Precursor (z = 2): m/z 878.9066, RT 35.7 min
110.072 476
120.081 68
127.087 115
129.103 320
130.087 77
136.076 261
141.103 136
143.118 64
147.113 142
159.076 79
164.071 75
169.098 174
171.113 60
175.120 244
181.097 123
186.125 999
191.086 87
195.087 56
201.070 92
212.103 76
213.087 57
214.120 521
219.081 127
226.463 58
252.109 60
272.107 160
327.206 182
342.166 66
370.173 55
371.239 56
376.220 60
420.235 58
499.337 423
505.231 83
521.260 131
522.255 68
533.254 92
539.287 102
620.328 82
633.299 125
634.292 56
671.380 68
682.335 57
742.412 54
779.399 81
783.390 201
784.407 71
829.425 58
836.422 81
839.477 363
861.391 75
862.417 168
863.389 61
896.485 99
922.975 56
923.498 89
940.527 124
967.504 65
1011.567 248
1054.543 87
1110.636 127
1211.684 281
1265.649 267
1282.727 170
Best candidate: MSASDPNSAIYVTDSAK
Probability correct: 99%
Modified residues: none; Formula: C73H117N19O29S; Calculated mass: 1755.7985 Da; Precursor error: +0.1 ppm; Bond coverage: 9 of 16; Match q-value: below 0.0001; Precursor neutral mass: 1755.799 Da
Marked peaks:
147.113  y1
521.260  y5
620.328  y6
783.390  y7
896.485  y8
967.504  y9
1054.543  y10
1265.649  y12
219.081  b2
129.103  y1-18
130.087  y1-17
201.070  b2-18
272.107  b3-18
191.086  a2
370.173  PNSA internal
136.076  imm(Y)

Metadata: The digesting enzyme was trypsin. Frag. method: HCD.